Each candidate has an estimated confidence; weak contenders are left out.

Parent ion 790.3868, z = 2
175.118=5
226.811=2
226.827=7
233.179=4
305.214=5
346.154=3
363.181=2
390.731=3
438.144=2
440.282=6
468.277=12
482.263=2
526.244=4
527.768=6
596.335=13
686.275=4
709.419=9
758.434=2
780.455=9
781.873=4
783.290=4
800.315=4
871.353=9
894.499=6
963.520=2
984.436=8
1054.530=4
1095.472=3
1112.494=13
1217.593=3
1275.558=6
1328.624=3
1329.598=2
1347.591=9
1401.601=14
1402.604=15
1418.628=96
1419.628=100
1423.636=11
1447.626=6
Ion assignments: 175.118 (y(1)) | 363.181 (y(3)) | 526.244 (y(4)) | 686.275 (y(5)) | 800.315 (y(6)) | 871.353 (y(7)) | 984.436 (y(8)) | 1112.494 (y(9)) | 468.277 (b(1)) | 596.335 (b(2)) | 709.419 (b(3)) | 780.455 (b(4)) | 894.499 (b(5)) | 1054.530 (b(6)) | 1217.593 (b(7)) | 346.154 (y(3)-NH3) | 783.290 (y(6)-NH3) | 1095.472 (y(9)-NH3) | 440.282 (a(1)) | 781.873 (p-NH3^2) | 438.144 (NC(+57.02)Y internal) | 305.214 (tag ion)
Sequences that fit:
- (+304.21)-YQLANC(+57.02)YMGR: 0.99
PTMs: a TMTpro tag on the N-terminus and carbamidomethylation on C6
Explained intensity: 31%
Neutral mass: 1578.759 Da
Order not shown by the fragments: M8-G9

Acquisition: Proteolytic enzyme: trypsin. Note that the instrument was Orbitrap Fusion Lumos.